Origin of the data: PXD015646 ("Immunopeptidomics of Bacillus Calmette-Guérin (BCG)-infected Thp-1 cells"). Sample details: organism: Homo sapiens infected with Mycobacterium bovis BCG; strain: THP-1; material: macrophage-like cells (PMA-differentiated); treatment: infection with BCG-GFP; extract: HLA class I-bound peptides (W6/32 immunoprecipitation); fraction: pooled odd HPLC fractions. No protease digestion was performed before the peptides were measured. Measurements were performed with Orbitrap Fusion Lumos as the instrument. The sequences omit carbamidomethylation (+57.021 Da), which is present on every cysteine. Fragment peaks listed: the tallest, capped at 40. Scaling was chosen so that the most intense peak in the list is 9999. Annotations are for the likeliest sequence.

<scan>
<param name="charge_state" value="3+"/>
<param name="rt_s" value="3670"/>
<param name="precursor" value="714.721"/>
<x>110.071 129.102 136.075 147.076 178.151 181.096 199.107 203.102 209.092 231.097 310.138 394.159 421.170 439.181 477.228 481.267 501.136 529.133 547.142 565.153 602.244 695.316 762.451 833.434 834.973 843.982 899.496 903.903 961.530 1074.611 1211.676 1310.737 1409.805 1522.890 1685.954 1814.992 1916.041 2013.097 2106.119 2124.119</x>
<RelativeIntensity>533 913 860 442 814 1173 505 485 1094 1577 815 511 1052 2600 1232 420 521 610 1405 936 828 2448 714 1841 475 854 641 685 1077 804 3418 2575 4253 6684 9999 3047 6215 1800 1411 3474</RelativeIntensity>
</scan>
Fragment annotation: 147.076 -> y1 +Q | 477.228 -> y4 +KDS | 833.434 -> y8 | 961.530 -> y9 +K | 481.267 -> y9++ | 1074.611 -> y10 +L | 1211.676 -> y11 +H | 1310.737 -> y12 +V | 1409.805 -> y13 +V | 1522.890 -> y14 +L | 1685.954 -> y15 +Y | 1814.992 -> y16 +E | 1916.041 -> y17 +T | 2013.097 -> y18 +P | 834.973 -> y15-NH3++ | 899.496 -> y16-NH3++ | 209.092 -> b2-H2O | 310.138 -> b3-H2O | 439.181 -> b4-H2O | 602.244 -> b5-H2O | 199.107 -> a2 | 203.102 -> int TE-CO | 231.097 -> int TE | 394.159 -> int TEY | 110.071 -> Imm-H | 136.075 -> Imm-Y
Leading candidate: EPTEYLVVHLKGSLVKDSQ (prob. 99%)
PTMs: none | Molecular formula: C96H156N24O31 | Monoisotopic mass: 2141.1368 Da | Share of listed intensity explained: 76% | From protein: Aminopeptidase N (ANPEP, P15144) | Position in protein: 157-175 | Order taken from the database: G12-V15, K16-S18